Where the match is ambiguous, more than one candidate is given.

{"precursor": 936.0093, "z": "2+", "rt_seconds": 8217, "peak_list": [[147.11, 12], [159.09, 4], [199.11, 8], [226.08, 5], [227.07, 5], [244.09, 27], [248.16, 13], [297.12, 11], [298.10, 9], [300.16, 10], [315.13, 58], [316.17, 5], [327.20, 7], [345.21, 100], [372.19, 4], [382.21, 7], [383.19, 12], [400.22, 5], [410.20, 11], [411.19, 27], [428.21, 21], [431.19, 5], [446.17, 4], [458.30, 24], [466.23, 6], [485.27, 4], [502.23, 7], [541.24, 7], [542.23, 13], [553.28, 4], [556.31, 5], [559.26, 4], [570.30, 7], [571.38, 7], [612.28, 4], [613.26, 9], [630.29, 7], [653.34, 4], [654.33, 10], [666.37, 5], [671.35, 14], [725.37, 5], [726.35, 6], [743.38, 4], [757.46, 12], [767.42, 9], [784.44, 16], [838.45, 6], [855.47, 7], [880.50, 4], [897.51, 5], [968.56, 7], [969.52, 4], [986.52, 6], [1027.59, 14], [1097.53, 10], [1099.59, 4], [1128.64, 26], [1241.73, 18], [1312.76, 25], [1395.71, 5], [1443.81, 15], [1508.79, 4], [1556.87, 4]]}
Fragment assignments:
y1 +K 147.11
y2 +T 248.16
y3 +P 345.21
y4 +I 458.30
y5 +L 571.38
y6 +W 757.46
y9 +GNV 1027.59
y10 +T 1128.64
y11 +L 1241.73
y12 +A 1312.76
y13 +M 1443.81
y14 +L 1556.87
b2 +QD 244.09
b3 +A 315.13
b4 +L 428.21
b5 +M 559.26
b6 +A 630.29
b7 +L 743.38
y3-H2O 327.20
y10-NH3++ 556.31
b2-H2O 226.08
b2-NH3 227.07
b3-H2O 297.12
b3-NH3 298.10
b4-H2O 410.20
b4-NH3 411.19
b5-H2O 541.24
b5-NH3 542.23
b6-H2O 612.28
b6-NH3 613.26
b7-H2O 725.37
b7-NH3 726.35
b11-NH3 1097.53
b13-H2O 1395.71
b14-H2O 1508.79
a4 400.22
int PT 199.11
int DAL 300.16
int ALM 316.17
int TGNV 372.19
int DALM 431.19
Imm-W 159.09
Top hit: QDALMALTGNVWLIPTK (secure, 99%)
Precursor mass error: +1.0 ppm; Bond coverage: 13 of 16; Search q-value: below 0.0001; From protein: NADH dehydrogenase subunit (B9G79_03950, A0A1Z3N5N0); Location: 430-446; Observed mass: 1870.004 Da; Residues whose order the peaks leave open: Q1-D2, G9-V11

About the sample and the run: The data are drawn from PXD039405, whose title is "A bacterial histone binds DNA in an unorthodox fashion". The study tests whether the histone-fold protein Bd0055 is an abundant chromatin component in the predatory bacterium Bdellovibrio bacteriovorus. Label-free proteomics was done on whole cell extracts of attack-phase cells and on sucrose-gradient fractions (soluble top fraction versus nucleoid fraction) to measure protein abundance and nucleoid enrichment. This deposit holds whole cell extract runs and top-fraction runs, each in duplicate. Sample conditions: organism: Bdellovibrio bacteriovorus; material: cells; extract: whole cell extract; method: Q Exactive, HCD, 120 min gradient. Proteins were cut into peptides with trypsin. Which fragmentation method? HCD.